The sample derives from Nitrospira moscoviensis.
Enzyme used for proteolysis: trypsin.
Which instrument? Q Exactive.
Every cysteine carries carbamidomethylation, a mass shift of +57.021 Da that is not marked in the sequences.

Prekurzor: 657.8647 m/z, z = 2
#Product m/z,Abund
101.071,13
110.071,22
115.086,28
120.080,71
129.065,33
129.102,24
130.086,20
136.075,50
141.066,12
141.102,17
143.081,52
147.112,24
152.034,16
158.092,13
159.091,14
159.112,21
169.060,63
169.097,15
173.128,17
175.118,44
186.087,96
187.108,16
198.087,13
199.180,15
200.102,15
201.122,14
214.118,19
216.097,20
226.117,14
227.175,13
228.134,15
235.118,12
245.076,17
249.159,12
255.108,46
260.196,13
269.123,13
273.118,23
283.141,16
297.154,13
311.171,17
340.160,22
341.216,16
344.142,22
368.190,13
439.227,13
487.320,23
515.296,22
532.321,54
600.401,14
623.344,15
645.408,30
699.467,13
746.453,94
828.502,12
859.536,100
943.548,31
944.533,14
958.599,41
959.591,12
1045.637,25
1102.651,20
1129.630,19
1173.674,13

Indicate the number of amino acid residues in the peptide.
It contains 12 residues.

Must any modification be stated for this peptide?
No.

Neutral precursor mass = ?
It is 1313.715 Da, since (m/z − 1.00728) × 2 gives that value.

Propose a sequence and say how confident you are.
GQSVDEVLNLLK
Confidence: 0.99

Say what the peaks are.
imm(Q) at 101.071, y1-H2O at 129.102, y1-NH3 at 130.086, y1 at 147.112, a2 at 158.092, b2-NH3 at 169.060, b2 at 186.087, b3-H2O at 255.108, y2 at 260.196, b3 at 273.118, internal LNL at 341.216, internal VDE at 344.142, y4 at 487.320, y5 at 600.401, y6 at 699.467, y7 at 828.502, y8 at 943.548, y10 at 1129.630
Probable second peptide in the scan: AAAGSVLTLPIFR (2+, m/z 658.39): b2 at 143.081, y1 at 175.118, b3 at 214.118, y4 at 532.321, y5 at 645.408, y6 at 746.453, y7 at 859.536, y8 at 958.599, y9 at 1045.637, y10 at 1102.651